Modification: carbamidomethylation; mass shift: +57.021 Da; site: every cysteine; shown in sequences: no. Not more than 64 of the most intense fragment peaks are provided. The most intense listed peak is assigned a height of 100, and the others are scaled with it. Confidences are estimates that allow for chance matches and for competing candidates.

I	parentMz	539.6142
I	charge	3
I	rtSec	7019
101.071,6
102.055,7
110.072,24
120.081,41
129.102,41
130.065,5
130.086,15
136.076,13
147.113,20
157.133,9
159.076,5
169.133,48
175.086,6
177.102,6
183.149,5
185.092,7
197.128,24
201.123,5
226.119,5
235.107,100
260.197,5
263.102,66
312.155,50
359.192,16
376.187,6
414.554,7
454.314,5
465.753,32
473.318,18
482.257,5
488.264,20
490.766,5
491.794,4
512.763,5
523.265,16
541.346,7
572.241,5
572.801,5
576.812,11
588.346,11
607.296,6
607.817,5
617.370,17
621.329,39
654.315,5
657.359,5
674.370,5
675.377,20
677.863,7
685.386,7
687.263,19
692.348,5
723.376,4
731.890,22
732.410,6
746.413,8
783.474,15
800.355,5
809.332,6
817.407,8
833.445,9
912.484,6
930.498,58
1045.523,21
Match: DFLPVDPSASN(deam)GRIK [0.99]
PTMs: deamidation on N11
Molecular formula: C71H113N19O24
Monoisotopic mass: 1615.8206 Da
Error: +0.1 ppm
Cleavages seen: 12 of 14
From protein: Receptor-type tyrosine-protein phosphatase S (PTPRS, Q13332)
Position in protein: 171-185
Taxon: Homo sapiens
Ions assigned:
235.107	a2
263.102	b2
930.498	y9
312.155	internal PVD
169.133	internal PV-CO
120.081	immonium F
129.102	y1-H2O
621.329	y12++
465.753	y9++
197.128	internal PV
1045.523	y10
675.377	y6
147.113	y1
473.318	y4
523.265	y10++
130.086	y1-NH3
588.346	y5
833.445	y8
746.413	y7
414.554	y12+++
677.863	y13++
185.092	internal PS
912.484	y9-H2O
376.187	b3
572.801	y11++
260.197	y2
159.076	internal SA

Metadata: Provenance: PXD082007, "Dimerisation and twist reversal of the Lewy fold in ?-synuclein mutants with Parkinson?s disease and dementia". The analysed material came from Homo sapiens. Sample details: material: brain; extract: sarkosyl-insoluble fraction; clinical group: Parkinson's disease; method: label-free LC-MS/MS, Q Exactive Plus. Cleavage enzyme: trypsin. Acquired with HCD fragmentation.